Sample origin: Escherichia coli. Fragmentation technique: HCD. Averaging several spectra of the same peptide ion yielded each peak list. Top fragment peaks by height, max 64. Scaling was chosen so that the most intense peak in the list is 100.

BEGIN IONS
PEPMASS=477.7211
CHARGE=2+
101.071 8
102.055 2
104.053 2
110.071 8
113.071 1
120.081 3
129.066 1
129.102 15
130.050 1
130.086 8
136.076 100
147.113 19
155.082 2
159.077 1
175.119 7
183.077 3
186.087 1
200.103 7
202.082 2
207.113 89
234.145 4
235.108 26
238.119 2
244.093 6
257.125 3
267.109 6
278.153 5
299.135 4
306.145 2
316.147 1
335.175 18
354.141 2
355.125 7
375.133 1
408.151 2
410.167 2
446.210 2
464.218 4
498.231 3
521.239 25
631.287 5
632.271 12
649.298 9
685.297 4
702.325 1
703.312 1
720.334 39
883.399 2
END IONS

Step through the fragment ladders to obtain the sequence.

From precursor m/z 477.7211 and charge 2+, the neutral mass comes to 953.428 Da.

The y ladder begins at 19.018 (water plus a proton) and is read from the C-terminus:
y1 147.113: +128.095 = K
y2 278.153: +131.040 = M
y3 335.175: +57.022 = G
y4 464.218: +129.043 = E
y5 521.239: +57.021 = G
y6 649.298: +128.059 = Q
y7 720.334: +71.036 = A
y8 883.399: +163.065 = Y
Gap from the last y ion to MH+: 71.04 = A

The b ladder begins at 1.007 (a proton) and is read from the N-terminus:
b2 235.108: +234.101 = a mass that would fit A + Y, or F + S, or H + P
b3 306.145: +71.037 = A

So the match is AYAQGEGMK, and its mass works out to 953.428 Da.

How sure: 99%
Ion assignments: 101.071 immonium Q, 102.055 immonium E, 104.053 immonium M, 129.102 y1-H2O, 130.086 y1-NH3, 136.076 immonium Y, 147.113 y1, 186.087 internal-QG, 200.103 internal-AQ, 207.113 a2, 235.108 b2, 244.093 internal-GEG, 257.125 internal-AQG, 278.153 y2, 306.145 b3, 316.147 y6-H2O^2, 335.175 y3, 375.133 internal-GEGM, 446.210 y4-H2O, 464.218 y4, 521.239 y5, 631.287 y6-H2O, 632.271 y6-NH3, 649.298 y6, 702.325 y7-H2O, 703.312 y7-NH3, 720.334 y7, 883.399 y8